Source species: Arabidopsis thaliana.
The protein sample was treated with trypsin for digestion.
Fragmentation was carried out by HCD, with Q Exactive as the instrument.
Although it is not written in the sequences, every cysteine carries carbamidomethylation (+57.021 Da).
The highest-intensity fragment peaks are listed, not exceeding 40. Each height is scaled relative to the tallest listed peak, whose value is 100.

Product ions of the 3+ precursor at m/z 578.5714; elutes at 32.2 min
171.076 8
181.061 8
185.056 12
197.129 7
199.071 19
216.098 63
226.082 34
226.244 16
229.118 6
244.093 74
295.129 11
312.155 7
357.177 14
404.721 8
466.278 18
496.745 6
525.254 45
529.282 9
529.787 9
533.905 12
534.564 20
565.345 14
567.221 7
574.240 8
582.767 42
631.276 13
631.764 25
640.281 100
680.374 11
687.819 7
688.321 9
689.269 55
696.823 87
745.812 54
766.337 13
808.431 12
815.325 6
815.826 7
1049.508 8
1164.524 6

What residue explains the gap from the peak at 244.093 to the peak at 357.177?
The gap is 113.084, which matches leucine or isoleucine (L/I), residue mass 113.084.

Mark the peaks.
640.28 -> y11-H3PO4^2; 696.82 -> y12-H3PO4^2; 244.09 -> b2; 216.10 -> a2; 689.27 -> y11^2; 745.81 -> y12^2; 525.25 -> y9-H3PO4^2; 582.77 -> y10-H3PO4^2; 226.08 -> b2-H2O; 466.28 -> y3; 565.35 -> y4; 357.18 -> b3; 808.43 -> y6; 680.37 -> y5; 1049.51 -> y9-H3PO4; 404.72 -> y6^2; 574.24 -> y9^2; 1164.52 -> y10-H3PO4; 496.75 -> y8-H3PO4^2; 229.12 -> int ID

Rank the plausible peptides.
1) NEIDDGS[Phospho]DQDVYRK	0.99

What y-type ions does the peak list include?
y3, y4, y5, y6, y9, y11 and y12.

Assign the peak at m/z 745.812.
The signal at m/z 745.812 is annotated y12^2: the last 12 residues (IDDGSDQDVYRK), charge 2+.

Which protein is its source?
Zinc finger transcription factor YY1 (YY1, Q2V3L3), residues 278 to 291 (not unique: other genes encoding it, 1).